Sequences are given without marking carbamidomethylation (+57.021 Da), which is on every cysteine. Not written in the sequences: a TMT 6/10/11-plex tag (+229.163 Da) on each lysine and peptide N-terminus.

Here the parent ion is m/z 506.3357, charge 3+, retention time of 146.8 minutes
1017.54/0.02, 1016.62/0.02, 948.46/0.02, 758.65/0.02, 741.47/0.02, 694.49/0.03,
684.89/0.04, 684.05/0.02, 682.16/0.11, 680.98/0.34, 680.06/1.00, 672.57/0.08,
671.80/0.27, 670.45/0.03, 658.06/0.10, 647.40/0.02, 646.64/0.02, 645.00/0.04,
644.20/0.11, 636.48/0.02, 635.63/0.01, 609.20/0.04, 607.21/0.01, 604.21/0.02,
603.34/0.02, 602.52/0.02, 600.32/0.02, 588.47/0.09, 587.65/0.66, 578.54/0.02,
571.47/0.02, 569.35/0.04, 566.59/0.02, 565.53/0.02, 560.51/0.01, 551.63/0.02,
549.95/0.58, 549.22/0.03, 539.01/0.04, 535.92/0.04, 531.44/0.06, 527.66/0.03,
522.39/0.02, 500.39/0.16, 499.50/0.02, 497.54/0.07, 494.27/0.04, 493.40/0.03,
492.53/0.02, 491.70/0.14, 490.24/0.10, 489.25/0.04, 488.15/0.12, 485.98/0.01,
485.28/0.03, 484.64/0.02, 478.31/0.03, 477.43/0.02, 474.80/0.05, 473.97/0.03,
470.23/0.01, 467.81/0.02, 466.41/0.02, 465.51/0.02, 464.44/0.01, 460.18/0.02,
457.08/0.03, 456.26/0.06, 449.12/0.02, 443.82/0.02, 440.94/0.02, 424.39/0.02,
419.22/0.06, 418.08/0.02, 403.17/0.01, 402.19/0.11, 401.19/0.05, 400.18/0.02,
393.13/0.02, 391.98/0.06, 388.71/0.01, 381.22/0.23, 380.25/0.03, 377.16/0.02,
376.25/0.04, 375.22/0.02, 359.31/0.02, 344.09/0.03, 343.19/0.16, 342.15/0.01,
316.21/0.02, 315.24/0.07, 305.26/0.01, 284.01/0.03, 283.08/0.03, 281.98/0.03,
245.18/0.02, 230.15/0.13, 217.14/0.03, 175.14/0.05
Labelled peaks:
175.14 y1
419.22 y3
474.80 y6++
531.44 y7++
587.65 y8++
343.19 b1
456.26 b2
569.35 b3
670.45 b4
549.95 b6++
671.80 b8++
401.19 y3-H2O
402.19 y3-NH3
315.24 a1
500.39 prec-H2O+++
403.17 y3-NH3 isotope
457.08 b2 isotope
Peptide call: IILTAKPFR 99%
Elemental formula: C67[13C]8H127N15[15N]2O15; Precursor mass error: -3.6 ppm; Bond coverage: 6 of 8; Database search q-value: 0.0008; From protein: Glucosidase II alpha subunit (Ganab, D3ZAN3); Position in protein: 149-157; Residues whose order the peaks leave open: A5-K6, P7-F8

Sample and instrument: Sample from Rattus norvegicus. The sample: strain: Han Wistar (RjHan:WI); time: 12 weeks on diet; diet: CDAA and CSAA animals mixed in one TMT plex. Proteins were proteolysed with trypsin. MS instrument: Orbitrap Fusion Lumos | fragmentation: CID. MS2 resolution: low (0.5 m/z tolerance).